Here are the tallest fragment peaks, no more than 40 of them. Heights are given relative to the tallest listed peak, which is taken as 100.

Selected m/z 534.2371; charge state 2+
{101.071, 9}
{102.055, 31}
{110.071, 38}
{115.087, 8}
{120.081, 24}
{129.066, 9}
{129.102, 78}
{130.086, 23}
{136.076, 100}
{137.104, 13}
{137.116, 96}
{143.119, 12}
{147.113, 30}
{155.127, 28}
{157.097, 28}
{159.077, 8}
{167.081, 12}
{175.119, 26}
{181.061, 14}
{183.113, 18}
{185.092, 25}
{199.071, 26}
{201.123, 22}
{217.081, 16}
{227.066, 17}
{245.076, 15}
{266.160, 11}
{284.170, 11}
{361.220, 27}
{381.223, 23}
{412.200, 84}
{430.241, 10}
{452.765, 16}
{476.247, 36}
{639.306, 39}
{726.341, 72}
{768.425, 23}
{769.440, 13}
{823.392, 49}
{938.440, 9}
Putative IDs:
  EDPSYDSVR	firm, 99%
Mods: none
Elemental formula: C44H66N12O19
Share of listed intensity explained: 50%
Protein match: Friend leukemia integration 1 transcription factor (FLI1, Q01543)
Protein's organism: Homo sapiens
Annotated peaks: y1+ (175.12) | y3+ (361.22) | y4+ (476.25) | y5+ (639.31) | y6+ (726.34) | y7+ (823.39) | y7++ (412.20) | b2+ (245.08) | b2-H2O+ (227.07) | a1+ (102.06) | a2+ (217.08) | internal PS-CO (157.10) | internal PS-H2O (167.08) | internal PS (185.09) | Y immonium (136.08)

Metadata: Species: Homo sapiens. Sample details: material: formalin-fixed paraffin-embedded tumor tissue; clinical group: diffuse large B-cell lymphoma; mixed: patient tumor and super-SILAC cell line standard; extract: tryptic peptides, strong anion exchange fractionation. The protein sample was treated with trypsin for digestion. Fragmentation | HCD.